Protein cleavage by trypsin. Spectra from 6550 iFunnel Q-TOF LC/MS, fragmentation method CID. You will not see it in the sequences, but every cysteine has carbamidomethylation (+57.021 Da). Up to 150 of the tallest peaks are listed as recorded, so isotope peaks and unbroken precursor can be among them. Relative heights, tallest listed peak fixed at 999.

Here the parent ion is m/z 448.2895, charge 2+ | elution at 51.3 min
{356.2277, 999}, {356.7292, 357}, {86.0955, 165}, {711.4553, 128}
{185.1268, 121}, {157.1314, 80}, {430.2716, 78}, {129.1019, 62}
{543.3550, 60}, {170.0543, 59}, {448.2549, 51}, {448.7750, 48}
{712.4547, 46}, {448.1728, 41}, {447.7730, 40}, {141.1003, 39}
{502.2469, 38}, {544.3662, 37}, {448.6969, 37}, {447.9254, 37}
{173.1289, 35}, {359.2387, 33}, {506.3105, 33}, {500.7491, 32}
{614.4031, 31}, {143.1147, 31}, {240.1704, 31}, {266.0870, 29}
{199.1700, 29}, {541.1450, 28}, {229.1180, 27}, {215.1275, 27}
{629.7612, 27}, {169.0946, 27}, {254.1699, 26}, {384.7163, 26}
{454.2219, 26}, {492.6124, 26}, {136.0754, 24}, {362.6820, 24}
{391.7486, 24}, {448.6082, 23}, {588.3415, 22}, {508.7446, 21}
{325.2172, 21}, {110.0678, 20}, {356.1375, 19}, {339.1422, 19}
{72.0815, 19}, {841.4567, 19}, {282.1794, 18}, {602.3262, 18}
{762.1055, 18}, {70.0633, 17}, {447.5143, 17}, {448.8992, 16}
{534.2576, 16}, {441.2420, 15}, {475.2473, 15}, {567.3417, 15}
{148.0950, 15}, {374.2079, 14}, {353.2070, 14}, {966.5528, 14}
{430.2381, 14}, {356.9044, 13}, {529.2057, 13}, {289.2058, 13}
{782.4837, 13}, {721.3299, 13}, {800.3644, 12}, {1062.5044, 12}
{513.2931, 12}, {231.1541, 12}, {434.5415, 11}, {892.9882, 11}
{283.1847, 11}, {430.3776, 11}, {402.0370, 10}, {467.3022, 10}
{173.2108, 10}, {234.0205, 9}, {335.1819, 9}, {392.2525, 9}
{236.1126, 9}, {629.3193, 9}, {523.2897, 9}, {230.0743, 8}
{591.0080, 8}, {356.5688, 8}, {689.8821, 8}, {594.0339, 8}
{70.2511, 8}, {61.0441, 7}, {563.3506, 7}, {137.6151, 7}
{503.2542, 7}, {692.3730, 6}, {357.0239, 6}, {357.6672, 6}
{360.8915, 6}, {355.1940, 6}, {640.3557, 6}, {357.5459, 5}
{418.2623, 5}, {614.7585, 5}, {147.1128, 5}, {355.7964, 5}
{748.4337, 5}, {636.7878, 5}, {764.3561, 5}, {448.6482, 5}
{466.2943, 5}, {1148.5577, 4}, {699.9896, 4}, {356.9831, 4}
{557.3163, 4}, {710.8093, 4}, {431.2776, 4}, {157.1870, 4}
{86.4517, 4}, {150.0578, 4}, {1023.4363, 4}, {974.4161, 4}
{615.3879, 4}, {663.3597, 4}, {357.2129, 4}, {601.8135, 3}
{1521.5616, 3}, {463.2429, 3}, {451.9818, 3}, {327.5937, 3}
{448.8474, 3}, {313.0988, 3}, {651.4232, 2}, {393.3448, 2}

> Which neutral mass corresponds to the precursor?
A neutral mass of 894.564 Da follows from (m/z − 1.00728) × 2.

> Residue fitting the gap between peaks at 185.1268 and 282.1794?
The spacing comes out at 97.0526. That corresponds to proline (P), residue mass 97.0528.

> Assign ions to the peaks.
359.2387: y3 +ALR
430.2716: y4 +A
543.3550: y5 +L
614.4031: y6 +A
711.4553: y7 +P
356.2277: y7++
782.4837: y8 +A
391.7486: y8++
185.1268: b2 +LA
282.1794: b3 +P
466.2943: b5 +AL
157.1314: a2
141.1003: internal-AP-CO
169.0946: internal-AP
70.0633: imm(P)
86.0955: imm(L/I)
356.7292: y7++ 13C
392.2525: y8++ 13C
431.2776: y4 13C
712.4547: y7 13C

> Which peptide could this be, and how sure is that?
LAPALAALR (very strong)

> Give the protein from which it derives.
BSD domain-containing protein (L484_013005, W9S629, Morus notabilis), residues 208 to 216.

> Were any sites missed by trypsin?
No, none.